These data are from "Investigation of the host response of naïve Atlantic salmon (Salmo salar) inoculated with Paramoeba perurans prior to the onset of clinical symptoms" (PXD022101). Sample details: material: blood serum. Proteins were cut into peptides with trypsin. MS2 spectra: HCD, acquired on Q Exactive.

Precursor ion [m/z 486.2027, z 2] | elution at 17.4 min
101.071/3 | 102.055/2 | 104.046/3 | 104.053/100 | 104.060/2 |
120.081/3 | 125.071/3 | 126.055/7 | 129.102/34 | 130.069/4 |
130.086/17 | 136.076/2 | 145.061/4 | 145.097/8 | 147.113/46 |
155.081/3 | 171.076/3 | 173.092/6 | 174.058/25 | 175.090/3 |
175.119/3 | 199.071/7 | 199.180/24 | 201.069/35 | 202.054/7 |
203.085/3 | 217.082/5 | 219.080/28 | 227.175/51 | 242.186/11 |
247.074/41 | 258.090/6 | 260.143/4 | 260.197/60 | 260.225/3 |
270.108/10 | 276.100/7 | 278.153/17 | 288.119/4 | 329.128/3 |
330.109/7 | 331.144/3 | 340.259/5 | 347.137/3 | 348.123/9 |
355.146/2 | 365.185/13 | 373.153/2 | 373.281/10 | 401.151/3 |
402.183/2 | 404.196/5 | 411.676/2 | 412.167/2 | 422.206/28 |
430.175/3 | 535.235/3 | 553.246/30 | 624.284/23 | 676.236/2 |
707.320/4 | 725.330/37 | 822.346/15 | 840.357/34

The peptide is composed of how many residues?
Its length is 9 residues.

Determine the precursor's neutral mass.
The m/z less the proton mass (1.00728), all multiplied by 2, is 970.391 Da.

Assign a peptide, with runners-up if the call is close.
MDTAMGSMK
Assignment confidence: secure
Lower-ranked matches: none close

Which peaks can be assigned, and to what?
104.053 M immonium
129.102 y1-H2O
130.086 y1-NH3
145.061 GS internal
145.097 TA-CO internal
147.113 y1
155.081 TA-H2O internal
173.092 TA internal
175.090 AM-CO internal
199.071 DT-H2O internal
203.085 AM internal
217.082 DT internal
219.080 a2
247.074 b2
258.090 MGS-H2O internal
260.143 y2-H2O
270.108 DTA-H2O internal
276.100 MGS internal
278.153 y2
288.119 DTA internal
330.109 b3-H2O
347.137 AMGS internal
348.123 b3
365.185 y3
401.151 b4-H2O
404.196 y4-H2O
411.676 y8-H2O^2
412.167 y8-NH3^2
422.206 y4
535.235 y5-H2O
553.246 y5
624.284 y6
676.236 b7-H2O
707.320 y7-H2O
725.330 y7
822.346 y8-H2O
840.357 y8

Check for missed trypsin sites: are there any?
There are none.